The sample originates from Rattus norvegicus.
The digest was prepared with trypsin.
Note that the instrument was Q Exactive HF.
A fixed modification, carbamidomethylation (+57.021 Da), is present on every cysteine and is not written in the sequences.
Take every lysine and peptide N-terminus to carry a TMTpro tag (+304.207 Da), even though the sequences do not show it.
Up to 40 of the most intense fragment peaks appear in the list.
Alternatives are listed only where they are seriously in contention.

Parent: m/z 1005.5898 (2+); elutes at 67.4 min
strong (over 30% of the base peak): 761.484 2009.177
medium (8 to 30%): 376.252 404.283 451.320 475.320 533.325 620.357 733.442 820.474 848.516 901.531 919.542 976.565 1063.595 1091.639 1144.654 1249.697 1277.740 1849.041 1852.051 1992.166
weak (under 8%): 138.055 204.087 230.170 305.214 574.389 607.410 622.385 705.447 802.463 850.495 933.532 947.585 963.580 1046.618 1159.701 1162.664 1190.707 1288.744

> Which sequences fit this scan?
VESISVGSVSPGGVK (0.99)

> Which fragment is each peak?
761.484 [y5] | 848.516 [y6] | 451.320 [y1] | 1091.639 [y9] | 1249.697 [b10] | 820.474 [b5] | 733.442 [b4] | 620.357 [b3] | 404.283 [b1] | 1277.740 [y11] | 901.531 [b6-18] | 1063.595 [b8] | 533.325 [b2] | 919.542 [b6] | 1144.654 [b9-18] | 976.565 [b7] | 1162.664 [b9] | 305.214 [tag ion] | 802.463 [b5-18] | 1190.707 [y10] | 705.447 [a4] | 947.585 [y7] | 607.410 [y3]

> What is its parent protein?
Erythrocyte membrane protein band 4.1-like 3 (Epb41l3, A6KF70), residues 971 to 985; it is shared, with other genes numbering 2.

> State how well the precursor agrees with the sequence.
Taking 1005.5900 as the calculated m/z, the error equals -0.2 ppm.

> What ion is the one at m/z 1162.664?
The peak at m/z 1162.664 is the ion b9, which here means the first 9 residues (VESISVGSV), charge 1+.

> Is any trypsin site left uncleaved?
None present.